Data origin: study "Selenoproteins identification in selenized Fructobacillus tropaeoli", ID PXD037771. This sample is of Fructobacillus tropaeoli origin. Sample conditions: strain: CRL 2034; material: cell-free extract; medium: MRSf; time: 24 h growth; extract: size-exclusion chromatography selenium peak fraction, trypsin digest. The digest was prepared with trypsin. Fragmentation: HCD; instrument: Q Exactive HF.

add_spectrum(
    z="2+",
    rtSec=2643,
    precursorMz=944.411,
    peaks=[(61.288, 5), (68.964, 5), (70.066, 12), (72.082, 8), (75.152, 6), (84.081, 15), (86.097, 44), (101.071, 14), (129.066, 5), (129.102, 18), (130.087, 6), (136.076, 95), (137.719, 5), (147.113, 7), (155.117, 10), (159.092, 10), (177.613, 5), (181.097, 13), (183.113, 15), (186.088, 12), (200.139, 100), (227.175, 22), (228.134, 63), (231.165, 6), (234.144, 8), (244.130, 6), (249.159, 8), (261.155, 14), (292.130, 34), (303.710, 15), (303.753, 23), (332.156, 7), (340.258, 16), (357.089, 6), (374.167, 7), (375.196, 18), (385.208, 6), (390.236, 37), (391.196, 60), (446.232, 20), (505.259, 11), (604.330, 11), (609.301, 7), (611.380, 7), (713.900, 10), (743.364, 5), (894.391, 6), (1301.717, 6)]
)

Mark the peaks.
y1	147.113
y2	261.155
y3	375.196
y4	446.232
y5	609.301
b2	228.134
b3	391.196
y1-H2O	129.102
y1-NH3	130.087
y2-NH3	244.130
b3-NH3	374.167
a2	200.139
internal-AN	186.088
internal-YQ	292.130
Imm-K-NH3	84.081
Imm-L/I	86.097
Imm-Q	101.071
Imm-Y	136.076
Imm-W	159.092

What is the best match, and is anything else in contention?
NLYQWSNDEEYANNK
Est. probability: 99%
Other candidates: nothing close

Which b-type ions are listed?
b2 and b3.

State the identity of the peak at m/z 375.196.
The ion y3 gives the peak at m/z 375.196; it corresponds to the last 3 residues (NNK), charge 1+.

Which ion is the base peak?
The m/z 200.139 peak is a2, meaning the first 2 residues (NL), charge 1+, minus CO.